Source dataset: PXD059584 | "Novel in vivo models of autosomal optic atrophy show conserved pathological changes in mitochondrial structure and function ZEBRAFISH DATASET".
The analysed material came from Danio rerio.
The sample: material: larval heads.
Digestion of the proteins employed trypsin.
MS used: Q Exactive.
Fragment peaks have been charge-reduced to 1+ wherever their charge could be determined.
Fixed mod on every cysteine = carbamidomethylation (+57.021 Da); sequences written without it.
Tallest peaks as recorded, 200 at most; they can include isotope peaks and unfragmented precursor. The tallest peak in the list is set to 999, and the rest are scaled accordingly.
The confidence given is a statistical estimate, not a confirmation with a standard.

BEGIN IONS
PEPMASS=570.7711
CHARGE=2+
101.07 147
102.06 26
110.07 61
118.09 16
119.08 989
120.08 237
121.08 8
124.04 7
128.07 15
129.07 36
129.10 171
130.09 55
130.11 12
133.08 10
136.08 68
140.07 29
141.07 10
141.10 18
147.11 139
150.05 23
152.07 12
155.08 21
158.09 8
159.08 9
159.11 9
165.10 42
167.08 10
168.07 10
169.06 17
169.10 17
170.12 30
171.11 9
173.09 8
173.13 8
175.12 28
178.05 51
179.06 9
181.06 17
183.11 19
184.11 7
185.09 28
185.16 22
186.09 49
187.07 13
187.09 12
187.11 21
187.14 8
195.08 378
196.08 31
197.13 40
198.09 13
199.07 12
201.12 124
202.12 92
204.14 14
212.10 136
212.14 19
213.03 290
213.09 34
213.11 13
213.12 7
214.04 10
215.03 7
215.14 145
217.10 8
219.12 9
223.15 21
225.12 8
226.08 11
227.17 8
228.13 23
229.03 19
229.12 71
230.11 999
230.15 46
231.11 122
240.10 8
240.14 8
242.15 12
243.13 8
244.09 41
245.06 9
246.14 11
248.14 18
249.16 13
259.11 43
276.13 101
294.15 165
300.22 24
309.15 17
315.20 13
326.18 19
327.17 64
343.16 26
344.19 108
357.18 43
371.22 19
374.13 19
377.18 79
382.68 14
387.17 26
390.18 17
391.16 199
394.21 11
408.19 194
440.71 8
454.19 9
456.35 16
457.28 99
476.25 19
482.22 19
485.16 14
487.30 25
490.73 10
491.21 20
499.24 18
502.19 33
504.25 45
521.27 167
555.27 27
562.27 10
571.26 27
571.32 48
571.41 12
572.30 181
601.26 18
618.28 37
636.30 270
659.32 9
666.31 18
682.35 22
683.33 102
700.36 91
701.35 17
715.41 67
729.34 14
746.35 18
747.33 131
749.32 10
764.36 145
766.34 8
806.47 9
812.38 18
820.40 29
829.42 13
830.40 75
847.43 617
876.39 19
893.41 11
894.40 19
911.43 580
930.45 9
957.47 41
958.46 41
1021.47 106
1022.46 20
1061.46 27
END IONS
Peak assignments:
147.11  y_1
294.15  y_2
408.19  y_3
521.27  y_4
636.30  y_5
764.36  y_6
382.68  y_6 2+
911.43  y_7
230.11  b_2
377.18  b_3
129.10  y_1-H2O
130.09  y_1-NH3
230.15  y_2-CH4SO
276.13  y_2-H2O
344.19  y_3-CH4SO
390.18  y_3-H2O
391.16  y_3-NH3
457.28  y_4-CH4SO
504.25  y_4-NH3
572.30  y_5-CH4SO
700.36  y_6-CH4SO
746.35  y_6-H2O
747.33  y_6-NH3
847.43  y_7-CH4SO
893.41  y_7-H2O
894.40  y_7-NH3
1021.47  y_8-H2O
1022.46  y_8-NH3
212.10  b_2-H2O
213.09  b_2-NH3
202.12  a_2
201.12  int DL-CO
228.13  int LN
229.12  int DL
244.09  int QD
343.16  int DLN
357.18  int QDL
101.07  Q immonium
120.08  F immonium
121.08  F immonium isotope
130.11  y_1-H2O isotope
231.11  b_2 isotope
Likeliest peptide: TQFQDLNM[Oxidation]K (high)
Elemental formula: C48H77N13O17S; Monoisotopic mass: 1139.5281 Da; Precursor error: -0.4 ppm; Share of listed intensity explained: 59%; Cleavages seen: 7 of 8; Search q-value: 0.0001; Source protein: Guanine nucleotide-binding protein G(T) subunit alpha-2 isoform X1 (gnat2, A0AC58G638); Position in protein: 305-313; Taxon: Danio rerio; Neutral mass: 1139.528 Da; Stretches of unproven order: T1-Q2